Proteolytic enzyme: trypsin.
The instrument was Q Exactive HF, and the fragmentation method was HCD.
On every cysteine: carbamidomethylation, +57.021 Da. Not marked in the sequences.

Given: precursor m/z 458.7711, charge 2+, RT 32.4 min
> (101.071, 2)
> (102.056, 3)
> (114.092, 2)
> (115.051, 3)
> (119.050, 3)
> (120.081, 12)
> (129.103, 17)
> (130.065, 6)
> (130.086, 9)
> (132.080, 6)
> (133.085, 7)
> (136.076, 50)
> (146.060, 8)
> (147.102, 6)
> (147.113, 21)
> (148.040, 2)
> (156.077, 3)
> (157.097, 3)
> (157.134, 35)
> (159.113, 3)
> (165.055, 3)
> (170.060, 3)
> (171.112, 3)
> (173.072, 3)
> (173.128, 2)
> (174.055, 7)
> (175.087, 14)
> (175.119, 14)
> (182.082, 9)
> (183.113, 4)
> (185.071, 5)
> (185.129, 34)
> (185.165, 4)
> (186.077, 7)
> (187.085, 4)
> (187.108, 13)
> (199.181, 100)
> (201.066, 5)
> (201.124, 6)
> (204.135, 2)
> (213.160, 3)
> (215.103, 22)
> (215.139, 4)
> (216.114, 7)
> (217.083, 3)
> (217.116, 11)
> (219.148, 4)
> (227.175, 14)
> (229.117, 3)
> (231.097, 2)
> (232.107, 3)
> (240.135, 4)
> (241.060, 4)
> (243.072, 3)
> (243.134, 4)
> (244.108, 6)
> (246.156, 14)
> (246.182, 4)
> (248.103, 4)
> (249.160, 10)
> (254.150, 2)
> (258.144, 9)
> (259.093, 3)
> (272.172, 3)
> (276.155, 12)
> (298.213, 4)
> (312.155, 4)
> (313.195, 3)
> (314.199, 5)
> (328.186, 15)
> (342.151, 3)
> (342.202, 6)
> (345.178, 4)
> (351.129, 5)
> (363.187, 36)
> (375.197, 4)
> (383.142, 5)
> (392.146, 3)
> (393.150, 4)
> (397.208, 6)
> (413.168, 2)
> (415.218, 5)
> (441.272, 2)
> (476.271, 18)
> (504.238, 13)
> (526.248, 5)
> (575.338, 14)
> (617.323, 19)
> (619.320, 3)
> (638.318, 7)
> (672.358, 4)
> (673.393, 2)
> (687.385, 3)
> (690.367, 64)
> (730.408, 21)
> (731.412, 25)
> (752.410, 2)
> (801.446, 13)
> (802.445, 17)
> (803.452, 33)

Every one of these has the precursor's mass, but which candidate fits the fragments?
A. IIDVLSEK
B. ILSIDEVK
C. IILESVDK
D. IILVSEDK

Selected: A, IIDVLSEK.

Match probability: 99%
Marked peaks:
| m/z | ion |
|---|---|
| 147.113 | y1 |
| 276.155 | y2 |
| 363.187 | y3 |
| 476.271 | y4 |
| 575.338 | y5 |
| 690.367 | y6 |
| 803.452 | y7 |
| 227.175 | b2 |
| 342.202 | b3 |
| 441.272 | b4 |
| 129.103 | y1-H2O |
| 130.086 | y1-NH3 |
| 258.144 | y2-H2O |
| 345.178 | y3-H2O |
| 672.358 | y6-H2O |
| 199.181 | a2 |
| 328.186 | int IDV |
| 415.218 | int DVLS |
| 102.056 | immonium E |